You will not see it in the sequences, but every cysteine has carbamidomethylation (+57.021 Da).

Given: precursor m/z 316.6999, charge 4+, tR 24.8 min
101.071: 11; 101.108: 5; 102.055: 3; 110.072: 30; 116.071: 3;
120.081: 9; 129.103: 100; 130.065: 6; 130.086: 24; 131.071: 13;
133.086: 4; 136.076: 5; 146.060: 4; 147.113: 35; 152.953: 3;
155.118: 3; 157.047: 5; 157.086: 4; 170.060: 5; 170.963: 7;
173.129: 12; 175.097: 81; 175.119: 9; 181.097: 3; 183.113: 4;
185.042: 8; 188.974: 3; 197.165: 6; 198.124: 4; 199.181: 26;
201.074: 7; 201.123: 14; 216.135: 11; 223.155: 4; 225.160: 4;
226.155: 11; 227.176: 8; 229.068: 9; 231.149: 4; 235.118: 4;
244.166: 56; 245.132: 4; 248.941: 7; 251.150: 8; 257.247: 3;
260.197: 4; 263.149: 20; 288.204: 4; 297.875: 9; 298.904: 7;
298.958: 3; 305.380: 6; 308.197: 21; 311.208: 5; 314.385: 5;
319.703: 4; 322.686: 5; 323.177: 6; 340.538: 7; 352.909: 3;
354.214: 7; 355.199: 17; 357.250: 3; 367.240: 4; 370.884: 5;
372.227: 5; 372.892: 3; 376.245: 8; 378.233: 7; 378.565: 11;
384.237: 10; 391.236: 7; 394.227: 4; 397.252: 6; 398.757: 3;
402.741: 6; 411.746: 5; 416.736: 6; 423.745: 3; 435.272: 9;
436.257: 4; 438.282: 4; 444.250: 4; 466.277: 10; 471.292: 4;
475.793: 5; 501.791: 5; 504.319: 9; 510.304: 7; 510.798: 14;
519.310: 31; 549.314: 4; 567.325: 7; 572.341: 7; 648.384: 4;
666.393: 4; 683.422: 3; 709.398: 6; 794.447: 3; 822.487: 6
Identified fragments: y1 147.113, y2 244.166, y3 372.227, y4 471.292, y5 572.341, y6 709.398, y7 822.487, y7++ 411.746, y8++ 475.793, y9++ 519.310, y10+++ 384.237, b2 227.176, b7++ 397.252, y1-H2O 129.103, y1-NH3 130.086, y2-H2O 226.155, y3-H2O 354.214, y7-H2O++ 402.741, y9-H2O++ 510.304, y9-NH3++ 510.798, a2 199.181, internal-SKLH 466.277, immonium Q 101.071, immonium K 101.108, immonium H 110.072
Candidates, best first:
  ILSKLHTVQPK	99%
Mods: none | Calculated mass: 1262.7711 Da | Share of listed intensity explained: 45% | Bond coverage: 10 of 10 | Precursor neutral mass: 1262.770 Da | Residues the ladder does not order: none

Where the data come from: Sample from Homo sapiens. Conditions of this sample: strain: K562; material: cytoplasmic fraction; extract: total protein; method: nanoLC-MS/MS Q Exactive Plus, data-dependent. Digestion of the proteins employed trypsin. Fragmentation was done with HCD.